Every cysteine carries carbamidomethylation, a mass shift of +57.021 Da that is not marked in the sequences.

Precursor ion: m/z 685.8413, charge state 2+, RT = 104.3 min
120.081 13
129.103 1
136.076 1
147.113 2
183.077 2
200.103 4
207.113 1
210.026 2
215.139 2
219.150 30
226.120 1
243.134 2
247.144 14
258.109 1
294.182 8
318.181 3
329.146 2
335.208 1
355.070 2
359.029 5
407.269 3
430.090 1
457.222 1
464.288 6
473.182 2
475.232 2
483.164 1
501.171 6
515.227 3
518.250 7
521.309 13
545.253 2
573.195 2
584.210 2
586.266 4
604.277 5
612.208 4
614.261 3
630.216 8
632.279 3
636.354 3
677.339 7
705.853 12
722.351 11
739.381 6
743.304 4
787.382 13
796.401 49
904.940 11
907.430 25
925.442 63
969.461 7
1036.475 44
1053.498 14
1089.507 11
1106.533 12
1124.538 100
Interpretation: FVAQEGW[Dioxidation]GGLFK (fairly high, 90%)
Calculated mass: 1369.6667 Da
Mass error: +1.0 ppm
Bonds covered: 10 of 11
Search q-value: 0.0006
Taxon: Chlamydomonas reinhardtii
Observed mass: 1369.668 Da
Order not fixed by the main ion series: F1-V2
Explained peaks: 120.081 (imm F), 129.103 (y(1)-H2O), 147.113 (y(1)), 200.103 (int. AQ), 219.150 (a(2)), 247.144 (b(2)), 258.109 (int. QE), 294.182 (y(2)), 318.181 (b(3)), 329.146 (int. AQE), 407.269 (y(3)), 464.288 (y(4)), 518.250 (y(9)-H2O++), 521.309 (y(5)), 722.351 (y(6)-NH3), 739.381 (y(6)), 796.401 (y(7)), 907.430 (y(8)-H2O), 925.442 (y(8)), 1036.475 (y(9)-NH3), 1053.498 (y(9)), 1106.533 (y(10)-H2O), 1124.538 (y(10))

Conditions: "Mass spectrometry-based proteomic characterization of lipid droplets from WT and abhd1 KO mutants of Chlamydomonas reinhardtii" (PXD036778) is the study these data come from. The sample derives from Chlamydomonas reinhardtii. Lipid droplets isolated by sucrose gradient flotation from French-press lysed N-starved cells, detergent and salt washed, trypsin digested, nanoLC-MS/MS on Q Exactive HF, label-free. Experimental condition: material: isolated lipid droplets; treatment: nitrogen starvation; genotype: wild type. Peptides were produced with trypsin as the protease. Tandem mass spectra were obtained on Q Exactive HF.